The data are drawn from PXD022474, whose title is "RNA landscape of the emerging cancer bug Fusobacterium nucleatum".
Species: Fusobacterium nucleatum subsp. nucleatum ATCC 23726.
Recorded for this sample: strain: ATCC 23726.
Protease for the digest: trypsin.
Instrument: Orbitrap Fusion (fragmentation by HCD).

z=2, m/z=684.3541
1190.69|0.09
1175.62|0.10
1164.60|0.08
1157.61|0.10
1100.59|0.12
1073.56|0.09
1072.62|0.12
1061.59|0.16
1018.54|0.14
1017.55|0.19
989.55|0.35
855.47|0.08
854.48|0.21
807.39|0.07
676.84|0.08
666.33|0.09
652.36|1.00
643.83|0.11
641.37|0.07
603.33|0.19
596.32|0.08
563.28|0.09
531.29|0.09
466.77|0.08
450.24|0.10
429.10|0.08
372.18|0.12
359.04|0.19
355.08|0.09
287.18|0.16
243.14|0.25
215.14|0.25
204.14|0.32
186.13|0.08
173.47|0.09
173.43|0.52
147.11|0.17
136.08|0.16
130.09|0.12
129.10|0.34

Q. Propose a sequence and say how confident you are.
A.
* LEEIRVNYM[Oxidation]GK [99%]

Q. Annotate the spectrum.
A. 129.10 -> y1-H2O | 130.09 -> y1-NH3 | 136.08 -> imm(Y) | 147.11 -> y1 | 186.13 -> y2-H2O | 204.14 -> y2 | 215.14 -> a2 | 243.14 -> b2 | 287.18 -> y3-CH4SO | 372.18 -> b3 | 450.24 -> y4-CH4SO | 641.37 -> b5 | 652.36 -> parent-CH4SO++ | 854.48 -> b7 | 989.55 -> a8 | 1017.55 -> b8 | 1061.59 -> y9-CH4SO | 1100.59 -> b9-CH4SO | 1157.61 -> b10-CH4SO | 1164.60 -> b9

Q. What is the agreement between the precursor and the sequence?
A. The error is +1.6 ppm relative to the theoretical m/z of 684.3530.

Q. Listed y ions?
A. y1 and y2.